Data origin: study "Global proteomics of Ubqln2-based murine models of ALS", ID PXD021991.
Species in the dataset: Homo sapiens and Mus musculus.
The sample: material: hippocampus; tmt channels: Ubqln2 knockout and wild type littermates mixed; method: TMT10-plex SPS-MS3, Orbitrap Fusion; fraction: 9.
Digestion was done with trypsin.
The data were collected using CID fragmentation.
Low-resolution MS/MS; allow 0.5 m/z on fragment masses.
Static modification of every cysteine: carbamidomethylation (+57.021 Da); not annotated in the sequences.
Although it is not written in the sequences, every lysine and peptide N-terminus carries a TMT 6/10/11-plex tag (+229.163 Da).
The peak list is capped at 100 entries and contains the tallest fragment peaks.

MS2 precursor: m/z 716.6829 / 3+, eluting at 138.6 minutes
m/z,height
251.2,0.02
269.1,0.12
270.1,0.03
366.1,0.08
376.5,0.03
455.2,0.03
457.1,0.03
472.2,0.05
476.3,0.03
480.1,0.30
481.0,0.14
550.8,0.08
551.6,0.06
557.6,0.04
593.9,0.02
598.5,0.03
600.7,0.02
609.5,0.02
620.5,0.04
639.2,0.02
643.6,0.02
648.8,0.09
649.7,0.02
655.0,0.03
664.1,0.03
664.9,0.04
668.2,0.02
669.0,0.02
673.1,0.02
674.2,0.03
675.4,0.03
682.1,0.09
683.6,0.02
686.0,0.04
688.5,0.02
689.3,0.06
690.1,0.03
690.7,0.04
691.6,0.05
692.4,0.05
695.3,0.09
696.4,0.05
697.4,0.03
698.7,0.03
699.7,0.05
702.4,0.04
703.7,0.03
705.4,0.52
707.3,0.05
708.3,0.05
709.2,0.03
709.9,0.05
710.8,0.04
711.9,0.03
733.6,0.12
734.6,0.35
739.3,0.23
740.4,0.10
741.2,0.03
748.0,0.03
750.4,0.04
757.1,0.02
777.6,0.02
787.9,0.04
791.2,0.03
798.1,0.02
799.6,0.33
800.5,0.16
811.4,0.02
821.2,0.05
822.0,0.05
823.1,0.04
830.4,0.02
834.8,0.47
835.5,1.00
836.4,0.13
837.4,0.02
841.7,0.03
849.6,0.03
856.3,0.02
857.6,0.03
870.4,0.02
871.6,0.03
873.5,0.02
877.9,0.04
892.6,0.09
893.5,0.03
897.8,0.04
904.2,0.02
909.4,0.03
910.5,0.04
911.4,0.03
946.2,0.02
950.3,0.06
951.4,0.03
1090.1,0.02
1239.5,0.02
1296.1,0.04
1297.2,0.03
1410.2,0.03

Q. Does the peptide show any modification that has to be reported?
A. No.

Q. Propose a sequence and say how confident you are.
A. DTYVIECEGIGMANPHL
How sure: 0.99
Not ruled out: none

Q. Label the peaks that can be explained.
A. 269.1: y2+, 366.1: y3+, 480.1: y4+, 682.1: y6+, 739.3: y7+, 909.4: y9+, 455.2: y9++, 708.3: b4+, 950.3: b6+, 1239.5: b8+, 648.8: b9++, 705.4: b10++, 733.6: b11++, 799.6: b12++, 834.8: b13++, 740.4: y7+ isotope, 951.4: b6+ isotope

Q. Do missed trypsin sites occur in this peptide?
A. No.

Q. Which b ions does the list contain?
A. b4, b6, b8, b9, b10, b11, b12 and b13.

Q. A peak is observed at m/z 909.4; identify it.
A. What appears at m/z 909.4 is y9+, namely the last 9 residues (GIGMANPHL), charge 1+.